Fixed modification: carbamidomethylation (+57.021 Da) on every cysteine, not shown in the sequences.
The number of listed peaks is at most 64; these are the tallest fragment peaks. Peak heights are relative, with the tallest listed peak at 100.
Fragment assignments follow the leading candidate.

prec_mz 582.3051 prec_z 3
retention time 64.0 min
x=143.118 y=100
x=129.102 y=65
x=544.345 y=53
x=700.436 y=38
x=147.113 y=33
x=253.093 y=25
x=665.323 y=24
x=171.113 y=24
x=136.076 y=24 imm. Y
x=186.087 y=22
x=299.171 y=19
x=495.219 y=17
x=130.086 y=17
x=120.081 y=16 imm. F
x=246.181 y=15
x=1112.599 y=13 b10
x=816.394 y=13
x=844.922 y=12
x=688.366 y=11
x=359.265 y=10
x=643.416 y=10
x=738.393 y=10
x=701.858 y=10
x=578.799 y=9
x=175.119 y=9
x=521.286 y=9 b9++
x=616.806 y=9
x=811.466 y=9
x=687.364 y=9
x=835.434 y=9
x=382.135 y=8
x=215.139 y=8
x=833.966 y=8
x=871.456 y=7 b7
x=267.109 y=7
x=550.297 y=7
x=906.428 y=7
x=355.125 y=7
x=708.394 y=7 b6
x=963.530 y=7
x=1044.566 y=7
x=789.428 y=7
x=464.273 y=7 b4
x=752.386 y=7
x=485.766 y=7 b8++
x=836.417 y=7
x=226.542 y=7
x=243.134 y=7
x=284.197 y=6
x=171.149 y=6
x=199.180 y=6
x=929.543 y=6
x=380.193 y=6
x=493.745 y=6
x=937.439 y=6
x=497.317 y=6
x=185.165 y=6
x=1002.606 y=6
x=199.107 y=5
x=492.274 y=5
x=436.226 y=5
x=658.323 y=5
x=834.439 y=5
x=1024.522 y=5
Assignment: RHGIPFYVAAPTSTID
P(correct): 80%
Runners-up: anything else, 20%
Observed mass: 1743.893 Da

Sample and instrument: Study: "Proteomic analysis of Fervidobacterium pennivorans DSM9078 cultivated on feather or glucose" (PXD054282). organism=Fervidobacterium pennivorans DSM 9078. Conditions of this sample: strain: DSM 9078; genome: CP003260. enzyme=trypsin. Run on Orbitrap Exploris 480.